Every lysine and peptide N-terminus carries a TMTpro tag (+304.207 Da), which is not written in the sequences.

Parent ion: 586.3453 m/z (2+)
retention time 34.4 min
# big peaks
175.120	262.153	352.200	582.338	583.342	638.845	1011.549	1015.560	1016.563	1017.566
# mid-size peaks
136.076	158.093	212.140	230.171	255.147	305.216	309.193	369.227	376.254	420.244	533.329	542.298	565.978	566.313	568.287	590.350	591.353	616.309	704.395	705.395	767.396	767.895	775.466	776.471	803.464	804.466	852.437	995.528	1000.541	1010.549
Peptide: AVDGGVPPR [near certain]
Chemical formula: C45[13C]7H87N13[15N]2O15
Precursor error: +6.7 ppm
Backbone bonds with an ion: 5 of 8
Protein's organism: Mus musculus
Annotation:
y1	175.120
y6	582.338
y3-NH3	352.200
y3	369.227
b5	704.395
y2-NH3	255.147
b3	590.350
intact tag	305.216
y1-NH3	158.093
b6	803.464
a6	775.466
b1	376.254

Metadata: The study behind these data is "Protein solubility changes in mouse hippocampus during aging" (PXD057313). Origin (species): Mus musculus. Experimental condition: run type: fraction series; material: hippocampus; fraction: 27. Proteins were proteolysed with trypsin. For these measurements the instrument was Orbitrap Exploris 480 and fragmentation was done by HCD.